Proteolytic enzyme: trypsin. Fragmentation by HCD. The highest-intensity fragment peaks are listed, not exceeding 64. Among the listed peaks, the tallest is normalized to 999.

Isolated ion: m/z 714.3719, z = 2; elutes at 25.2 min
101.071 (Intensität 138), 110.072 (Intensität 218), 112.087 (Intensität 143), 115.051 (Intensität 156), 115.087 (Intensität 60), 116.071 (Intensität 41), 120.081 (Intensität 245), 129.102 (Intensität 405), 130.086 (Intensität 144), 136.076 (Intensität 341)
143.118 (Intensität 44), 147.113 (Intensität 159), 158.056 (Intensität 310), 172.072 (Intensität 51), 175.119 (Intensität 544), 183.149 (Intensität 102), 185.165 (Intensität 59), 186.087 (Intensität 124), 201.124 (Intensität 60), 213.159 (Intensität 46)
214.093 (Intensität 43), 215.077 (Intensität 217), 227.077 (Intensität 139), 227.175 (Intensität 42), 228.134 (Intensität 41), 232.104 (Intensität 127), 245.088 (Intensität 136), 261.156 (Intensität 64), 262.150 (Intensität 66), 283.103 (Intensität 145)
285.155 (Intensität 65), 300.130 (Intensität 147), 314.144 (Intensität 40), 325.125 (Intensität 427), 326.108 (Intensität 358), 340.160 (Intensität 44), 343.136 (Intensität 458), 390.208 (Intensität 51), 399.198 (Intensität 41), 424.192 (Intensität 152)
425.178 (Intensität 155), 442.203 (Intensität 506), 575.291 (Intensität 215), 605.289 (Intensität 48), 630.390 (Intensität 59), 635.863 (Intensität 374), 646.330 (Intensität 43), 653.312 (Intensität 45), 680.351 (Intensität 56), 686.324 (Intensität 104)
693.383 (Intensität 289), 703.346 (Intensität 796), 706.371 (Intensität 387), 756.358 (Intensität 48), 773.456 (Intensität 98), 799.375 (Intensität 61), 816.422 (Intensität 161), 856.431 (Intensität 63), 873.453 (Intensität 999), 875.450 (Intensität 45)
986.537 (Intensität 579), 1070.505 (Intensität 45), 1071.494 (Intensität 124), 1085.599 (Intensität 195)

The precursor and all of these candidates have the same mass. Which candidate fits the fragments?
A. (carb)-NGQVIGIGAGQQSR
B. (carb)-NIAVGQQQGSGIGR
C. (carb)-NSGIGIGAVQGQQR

Chosen: A ((carb)-NGQVIGIGAGQQSR). The number of matched b and y ions is 13 for A, 2 for B and 3 for C.

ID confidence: confident
Identified fragments:
- y9, 873.453
- y7, 703.346
- y10, 986.537
- y1, 175.119
- b4, 442.203
- b3, 343.136
- b3-H2O, 325.125
- b3-NH3, 326.108
- b1, 158.056
- b2, 215.077
- y5, 575.291
- y11, 1085.599
- b4-NH3, 425.178
- b4-H2O, 424.192
- immonium R-NH3, 112.087
- immonium Q, 101.071
- internal-GQ, 186.087
- y7-NH3, 686.324
- y2, 262.150
- internal-GQV, 285.155
- y9-NH3, 856.431
- internal-VI-CO, 185.165
- y3, 390.208
- internal-VI, 213.159
- y6, 646.330
- internal-QV, 228.134
- internal-GQQ, 314.144